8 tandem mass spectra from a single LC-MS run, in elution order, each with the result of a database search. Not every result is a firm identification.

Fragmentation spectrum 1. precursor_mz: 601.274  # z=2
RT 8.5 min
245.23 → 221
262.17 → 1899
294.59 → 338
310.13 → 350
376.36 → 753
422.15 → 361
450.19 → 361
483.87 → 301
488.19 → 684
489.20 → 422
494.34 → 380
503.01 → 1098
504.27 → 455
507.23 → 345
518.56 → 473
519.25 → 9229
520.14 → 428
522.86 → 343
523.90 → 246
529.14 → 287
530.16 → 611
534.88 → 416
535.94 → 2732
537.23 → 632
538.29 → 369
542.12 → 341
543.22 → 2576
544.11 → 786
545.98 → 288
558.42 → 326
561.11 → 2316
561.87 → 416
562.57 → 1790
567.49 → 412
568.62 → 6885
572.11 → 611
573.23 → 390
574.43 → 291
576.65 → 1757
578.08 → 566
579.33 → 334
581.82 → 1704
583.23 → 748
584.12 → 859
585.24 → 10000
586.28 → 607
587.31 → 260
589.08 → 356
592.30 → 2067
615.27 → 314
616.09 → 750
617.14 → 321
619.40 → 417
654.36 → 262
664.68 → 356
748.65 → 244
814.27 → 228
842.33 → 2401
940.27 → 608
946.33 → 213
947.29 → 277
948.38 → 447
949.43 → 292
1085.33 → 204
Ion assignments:
ion	m/z
y_2 +SR	262.17
y_4 +PE	488.19
y_5 +P	585.24
b_2 +(tmt)-GY	450.19
b_6	940.27
y_6-H3PO4	654.36
b_3-H3PO4	519.25
b_6-H3PO4	842.33
a_2	422.15
p-H2O^2	592.30
b_3-H3PO4 M+1	520.14
y_5 M+1	586.28
Matches:
- (tmt)-GYS(ph)PPESR, highly likely, 95%

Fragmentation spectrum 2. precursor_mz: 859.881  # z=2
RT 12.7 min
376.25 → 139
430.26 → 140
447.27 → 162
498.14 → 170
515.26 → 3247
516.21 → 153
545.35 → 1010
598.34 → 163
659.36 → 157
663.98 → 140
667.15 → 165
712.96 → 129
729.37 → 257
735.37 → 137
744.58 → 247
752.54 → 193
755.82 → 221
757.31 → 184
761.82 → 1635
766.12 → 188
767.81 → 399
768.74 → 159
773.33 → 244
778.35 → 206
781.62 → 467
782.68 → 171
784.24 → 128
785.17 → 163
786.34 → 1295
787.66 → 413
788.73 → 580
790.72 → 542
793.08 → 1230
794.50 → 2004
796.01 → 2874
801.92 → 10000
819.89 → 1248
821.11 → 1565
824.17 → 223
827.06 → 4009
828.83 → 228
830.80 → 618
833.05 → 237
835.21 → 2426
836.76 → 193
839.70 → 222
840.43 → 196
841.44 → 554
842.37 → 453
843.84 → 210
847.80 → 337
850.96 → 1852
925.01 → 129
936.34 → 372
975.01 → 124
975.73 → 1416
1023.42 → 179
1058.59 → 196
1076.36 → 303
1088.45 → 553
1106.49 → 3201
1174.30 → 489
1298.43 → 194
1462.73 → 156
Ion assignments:
ion	m/z
y_4	515.26
y_9	1174.30
b_3 +(tmt)-SLD	545.35
b_5 +NN	773.33
b_6 +Y	936.34
y_5-H3PO4	598.34
y_9-H3PO4	1076.36
b_8-H3PO4	1106.49
p-H2O^2	850.96
y_4 M+1	516.21
Matches:
- (tmt)-SLDNNYST(ph)PNER, highly likely, 95%

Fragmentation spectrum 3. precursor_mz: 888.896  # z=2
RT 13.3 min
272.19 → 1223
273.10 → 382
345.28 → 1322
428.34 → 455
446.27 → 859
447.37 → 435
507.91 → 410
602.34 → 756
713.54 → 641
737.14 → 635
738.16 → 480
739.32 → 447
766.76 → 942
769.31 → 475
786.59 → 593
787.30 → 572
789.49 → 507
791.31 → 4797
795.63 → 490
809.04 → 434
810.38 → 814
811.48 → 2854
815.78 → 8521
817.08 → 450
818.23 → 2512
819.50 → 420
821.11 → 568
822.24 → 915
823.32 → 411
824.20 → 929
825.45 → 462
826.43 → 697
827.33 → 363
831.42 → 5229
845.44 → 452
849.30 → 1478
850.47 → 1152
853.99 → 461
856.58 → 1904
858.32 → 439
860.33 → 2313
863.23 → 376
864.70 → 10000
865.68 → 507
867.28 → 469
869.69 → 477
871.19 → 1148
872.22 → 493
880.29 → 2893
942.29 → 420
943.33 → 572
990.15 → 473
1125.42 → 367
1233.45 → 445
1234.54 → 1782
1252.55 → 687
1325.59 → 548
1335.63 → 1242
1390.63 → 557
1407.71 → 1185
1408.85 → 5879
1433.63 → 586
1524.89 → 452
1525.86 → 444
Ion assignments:
ion	m/z
y_2 +PR	272.19
y_11	1234.54
b_1 +(tmt)-D	345.28
b_2 +T	446.27
y_6-NH3	822.24
y_9-H3PO4	942.29
y_12-H3PO4	1233.45
b_2-H2O	428.34
b_12-H3PO4	1407.71
y_6-NH3 M+1	823.32
Matches:
- (tmt)-DTPGHGSGWAET(ph)PR, more likely than not, 75%
- (tmt)-DTPGHGS(ph)GWAETPR, less likely, 10%

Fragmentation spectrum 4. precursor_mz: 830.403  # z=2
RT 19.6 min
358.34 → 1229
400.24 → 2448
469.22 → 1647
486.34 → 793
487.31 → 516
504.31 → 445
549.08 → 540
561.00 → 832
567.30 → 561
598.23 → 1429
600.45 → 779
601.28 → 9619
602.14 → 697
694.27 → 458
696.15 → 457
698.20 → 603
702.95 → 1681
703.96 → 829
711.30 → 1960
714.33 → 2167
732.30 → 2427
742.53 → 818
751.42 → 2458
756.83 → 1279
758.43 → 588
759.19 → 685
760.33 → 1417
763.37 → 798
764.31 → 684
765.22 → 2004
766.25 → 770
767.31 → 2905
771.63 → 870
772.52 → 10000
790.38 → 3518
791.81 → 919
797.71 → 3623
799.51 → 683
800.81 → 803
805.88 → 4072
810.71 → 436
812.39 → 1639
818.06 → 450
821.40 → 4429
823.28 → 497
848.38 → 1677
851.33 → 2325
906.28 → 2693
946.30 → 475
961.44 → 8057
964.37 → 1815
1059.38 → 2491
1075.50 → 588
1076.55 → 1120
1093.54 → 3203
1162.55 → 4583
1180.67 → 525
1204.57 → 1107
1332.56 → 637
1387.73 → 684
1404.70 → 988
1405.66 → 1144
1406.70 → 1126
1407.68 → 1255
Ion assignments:
ion	m/z
y_3 +PQR	400.24
y_4 +S(ph)	567.30
y_8	1059.38
b_1 +(tmt)-Q	358.34
b_2 +Q	486.34
b_3 +D	601.28
b_4 +L	714.33
b_5 +H	851.33
b_6 +L	964.37
b_7 +E	1093.54
y_4-H2O	549.08
y_5-H3PO4	598.23
y_6-H3PO4	711.30
y_7-H3PO4	848.38
y_8-H3PO4	961.44
y_10-H3PO4	1204.57
b_7-H2O	1075.50
b_8-H3PO4	1162.55
b_10-H3PO4	1387.73
b_10-H3PO4^2	694.27
y_4-H3PO4 or b_2-NH3	469.22
y_9-H3PO4 or b_7-NH3	1076.55
p-H2O^2	821.40
b_3 M+1	602.14
Matches:
- (tmt)-QQDLHLES(ph)PQR, almost certain, 99%

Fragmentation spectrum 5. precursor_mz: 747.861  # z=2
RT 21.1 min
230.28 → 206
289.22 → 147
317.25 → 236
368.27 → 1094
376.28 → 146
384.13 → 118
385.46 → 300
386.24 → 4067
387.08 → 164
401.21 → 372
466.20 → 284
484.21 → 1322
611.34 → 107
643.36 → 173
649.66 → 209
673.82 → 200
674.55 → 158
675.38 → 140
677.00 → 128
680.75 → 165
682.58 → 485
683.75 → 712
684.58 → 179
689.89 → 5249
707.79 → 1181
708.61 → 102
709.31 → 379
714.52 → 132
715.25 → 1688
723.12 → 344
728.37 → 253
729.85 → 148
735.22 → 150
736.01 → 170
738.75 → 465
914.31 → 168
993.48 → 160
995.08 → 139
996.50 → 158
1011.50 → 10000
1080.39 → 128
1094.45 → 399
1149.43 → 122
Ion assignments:
ion	m/z
y_3 +PER	401.21
y_9	1011.50
b_1 +(tmt)-S	317.25
b_2 +S(ph)	484.21
b_8	1094.45
b_2-H3PO4	386.24
b_2-H2O	466.20
b_8-H3PO4	996.50
p-H2O^2	738.75
b_2-H3PO4 M+1	387.08
Matches:
- (tmt)-SS(ph)PPPGYVPER, almost certain, 98%

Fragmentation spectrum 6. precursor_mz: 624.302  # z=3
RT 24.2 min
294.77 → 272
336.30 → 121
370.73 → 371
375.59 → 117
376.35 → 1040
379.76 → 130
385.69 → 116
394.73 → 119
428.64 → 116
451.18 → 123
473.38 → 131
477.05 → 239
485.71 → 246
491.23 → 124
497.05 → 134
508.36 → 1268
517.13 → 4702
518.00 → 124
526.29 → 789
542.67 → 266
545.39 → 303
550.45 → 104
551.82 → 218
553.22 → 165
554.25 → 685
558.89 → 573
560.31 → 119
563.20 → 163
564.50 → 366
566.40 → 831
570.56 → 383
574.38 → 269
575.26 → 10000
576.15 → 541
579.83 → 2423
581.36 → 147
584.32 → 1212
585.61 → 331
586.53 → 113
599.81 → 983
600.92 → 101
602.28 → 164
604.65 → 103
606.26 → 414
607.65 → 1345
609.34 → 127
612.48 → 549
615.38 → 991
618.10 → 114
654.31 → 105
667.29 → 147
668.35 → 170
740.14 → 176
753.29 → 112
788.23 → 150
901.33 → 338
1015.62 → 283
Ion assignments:
ion	m/z
y_1 +K(tmt)	376.35
y_3^2 +PD	294.77
y_6^2 +NST(ph)	485.71
b_5	901.33
b_6 +N	1015.62
b_6^2	508.36
b_7^2 +S	551.82
Matches:
- (tmt)-HEYELNST(ph)PDK(tmt), highly likely, 90%

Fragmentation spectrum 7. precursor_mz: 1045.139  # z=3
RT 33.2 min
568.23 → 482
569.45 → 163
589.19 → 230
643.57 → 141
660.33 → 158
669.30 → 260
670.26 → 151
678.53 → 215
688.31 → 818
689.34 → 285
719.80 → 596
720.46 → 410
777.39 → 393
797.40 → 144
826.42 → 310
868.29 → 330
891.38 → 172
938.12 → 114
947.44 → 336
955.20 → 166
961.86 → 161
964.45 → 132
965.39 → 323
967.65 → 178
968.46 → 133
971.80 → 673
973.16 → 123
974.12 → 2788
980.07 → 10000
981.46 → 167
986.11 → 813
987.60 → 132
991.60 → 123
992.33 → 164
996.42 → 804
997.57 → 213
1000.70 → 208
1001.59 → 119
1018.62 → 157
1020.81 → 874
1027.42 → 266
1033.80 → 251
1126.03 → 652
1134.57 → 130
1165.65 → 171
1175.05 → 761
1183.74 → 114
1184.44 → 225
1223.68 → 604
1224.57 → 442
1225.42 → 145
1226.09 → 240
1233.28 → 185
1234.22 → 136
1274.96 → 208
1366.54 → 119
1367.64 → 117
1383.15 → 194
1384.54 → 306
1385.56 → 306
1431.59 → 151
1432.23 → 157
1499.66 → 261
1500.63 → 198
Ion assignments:
ion	m/z
y_5	568.23
y_6 +T	669.30
y_8 +AQ	868.29
y_12	1384.54
y_13 +D	1499.66
y_19^2	1223.68
b_4	589.19
b_5 +V	688.31
y_18-H3PO4^2	1126.03
b_10-H3PO4^2	678.53
b_12-H3PO4^2	826.42
b_14-NH3^2	996.42
b_18-H3PO4^2	1184.44
b_5 M+1	689.34
y_12 M+1	1385.56
y_13 M+1	1500.63
Matches:
- (tmt)-SASNVPSGK(tmt)S(ph)T(ph)DEEEEAQTPQAPR, about even, 40%
- (tmt)-SASNVPS(ph)GK(tmt)S(ph)TDEEEEAQTPQAPR, less likely, 30%
- (tmt)-SASNVPS(ph)GK(tmt)ST(ph)DEEEEAQTPQAPR, less likely, 30%

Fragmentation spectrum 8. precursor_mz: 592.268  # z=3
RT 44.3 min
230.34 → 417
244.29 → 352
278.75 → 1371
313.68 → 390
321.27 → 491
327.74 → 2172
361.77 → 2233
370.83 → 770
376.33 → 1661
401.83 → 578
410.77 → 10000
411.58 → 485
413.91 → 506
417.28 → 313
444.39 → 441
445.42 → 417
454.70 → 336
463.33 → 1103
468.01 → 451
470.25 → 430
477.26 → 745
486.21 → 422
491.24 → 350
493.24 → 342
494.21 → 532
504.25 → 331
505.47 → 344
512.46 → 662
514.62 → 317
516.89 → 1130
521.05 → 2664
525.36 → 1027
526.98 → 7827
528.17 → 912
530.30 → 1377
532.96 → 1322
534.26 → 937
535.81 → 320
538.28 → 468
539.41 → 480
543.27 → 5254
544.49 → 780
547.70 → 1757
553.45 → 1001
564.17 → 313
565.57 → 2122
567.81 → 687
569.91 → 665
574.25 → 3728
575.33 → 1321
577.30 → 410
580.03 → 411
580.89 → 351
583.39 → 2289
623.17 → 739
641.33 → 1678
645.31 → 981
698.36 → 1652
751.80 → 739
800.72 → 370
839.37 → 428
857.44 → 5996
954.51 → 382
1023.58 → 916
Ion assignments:
ion	m/z
y_3 +LER	417.28
y_4 +I	530.30
y_5 +D	645.31
y_7 +PD	857.44
b_4^2	376.33
b_7^2 +S(ph)PD	565.57
y_9-H3PO4	1023.58
b_2-NH3	470.25
b_3-H3PO4^2	278.75
b_5-H3PO4^2	410.77
b_7-H3PO4^2	516.89
b_8-H3PO4^2	574.25
b_11-H3PO4^2	751.80
Matches:
- (tmt)-TRS(ph)PS(ph)PDDILER, almost certain, 98%

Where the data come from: This one is from Homo sapiens. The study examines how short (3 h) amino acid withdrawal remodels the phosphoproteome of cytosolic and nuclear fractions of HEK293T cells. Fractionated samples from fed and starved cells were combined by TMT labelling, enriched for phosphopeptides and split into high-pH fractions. The sample: strain: HEK293T; material: cells; extract: phosphopeptide enrichment (Fe-NTA); fraction: 3. For digestion, trypsin was used. The mass spectrometer used was Orbitrap Fusion Lumos, with CID as the fragmentation method. Expect fragment mass errors of up to 0.5 m/z.